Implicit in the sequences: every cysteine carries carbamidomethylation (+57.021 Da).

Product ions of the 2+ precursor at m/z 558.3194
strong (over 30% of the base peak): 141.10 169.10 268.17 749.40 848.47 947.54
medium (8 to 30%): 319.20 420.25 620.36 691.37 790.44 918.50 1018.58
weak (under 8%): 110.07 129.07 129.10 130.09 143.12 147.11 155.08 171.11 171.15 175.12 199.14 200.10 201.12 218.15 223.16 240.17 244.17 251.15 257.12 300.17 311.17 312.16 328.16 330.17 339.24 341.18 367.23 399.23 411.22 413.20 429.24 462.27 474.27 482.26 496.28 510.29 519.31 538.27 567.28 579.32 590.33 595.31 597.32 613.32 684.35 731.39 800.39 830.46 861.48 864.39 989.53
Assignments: y1-H2O (129.10), y1-NH3 (130.09), a2 (141.10), int(AV-CO) (143.12), y1 (147.11), b2 (169.10), int(AV) (171.11), int(VV-CO) (171.15), int(VV) (199.14), y2-NH3 (201.12), y2 (218.15), a3 (240.17), b3 (268.17), int(VET-H2O) (312.16), y3 (319.20), int(VET) (330.17), a4 (339.24), b4 (367.23), y4 (420.25), int(VVET) (429.24), y9^2 (474.27), b5 (496.28), y5 (519.31), b6-H2O (579.32), b6 (597.32), y6 (620.36), y7-H2O (731.39), y7 (749.40), y8-H2O (830.46), y8 (848.47), y9 (947.54), y10 (1018.58)
Proposed peptide: PAVVETVTTAK
Assignment confidence: firm, 99%
Chemical formula: C49H86N12O17 | Mass error: +0.8 ppm | Intensity explained: 77% | Bonds covered: 10 of 10 | From protein: Methionine--tRNA ligase, cytoplasmic (MARS1, P56192) | Position in protein: 828-838 | Organism: Homo sapiens | Order not fixed by the main ion series: none

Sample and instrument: Sample species: Homo sapiens. Experimental condition: strain: HEK293T; material: cells; method: Q Exactive, data-dependent MS/MS. Proteins were proteolysed with trypsin. Fragmented by HCD.